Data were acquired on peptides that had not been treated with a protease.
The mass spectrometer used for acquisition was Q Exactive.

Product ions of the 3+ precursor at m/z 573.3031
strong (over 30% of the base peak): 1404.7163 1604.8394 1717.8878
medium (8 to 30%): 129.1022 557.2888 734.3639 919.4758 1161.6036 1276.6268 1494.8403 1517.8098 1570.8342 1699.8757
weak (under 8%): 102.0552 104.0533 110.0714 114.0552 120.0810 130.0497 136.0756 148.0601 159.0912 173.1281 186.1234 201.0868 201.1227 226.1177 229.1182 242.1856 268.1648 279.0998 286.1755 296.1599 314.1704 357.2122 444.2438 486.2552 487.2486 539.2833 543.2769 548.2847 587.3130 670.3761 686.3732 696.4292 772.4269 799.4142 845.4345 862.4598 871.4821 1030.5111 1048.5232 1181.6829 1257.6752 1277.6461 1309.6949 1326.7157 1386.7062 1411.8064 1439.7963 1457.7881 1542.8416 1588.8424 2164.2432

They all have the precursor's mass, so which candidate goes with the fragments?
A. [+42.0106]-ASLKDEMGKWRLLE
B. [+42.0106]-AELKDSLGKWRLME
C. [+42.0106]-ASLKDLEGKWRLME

Chosen: C ([+42.0106]-ASLKDLEGKWRLME). Count of matched b and y ions: 11 for A, 12 for B and 21 for C.

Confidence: 0.99
Marked peaks: 102.0552 Imm-E | 104.0533 Imm-M | 114.0552 b1 | 130.0497 y1-H2O | 148.0601 y1 | 159.0912 Imm-W | 173.1281 int. SL-CO | 186.1234 int. GK | 201.0868 b2 | 201.1227 int. SL | 229.1182 int. DL | 242.1856 int. LK | 279.0998 y2 | 286.1755 a3 | 296.1599 b3-H2O | 314.1704 b3 | 357.2122 int. LKD | 444.2438 int. SLKD | 486.2552 int. KDLE | 539.2833 b5-H2O | 548.2847 y4 | 557.2888 b5 | 587.3130 int. WRLM | 670.3761 b6 | 734.3639 y5 | 799.4142 b7 | 845.4345 y6-NH3 | 862.4598 y6 | 919.4758 y7 | 1030.5111 y8-H2O | 1048.5232 y8 | 1161.6036 y9 | 1276.6268 y10 | 1309.6949 b11-NH3 | 1326.7157 b11 | 1386.7062 y11-H2O | 1404.7163 y11 | 1411.8064 a12 | 1439.7963 b12 | 1517.8098 y12 | 1542.8416 a13 | 1570.8342 b13 | 1604.8394 y13 | 1717.8878 precursor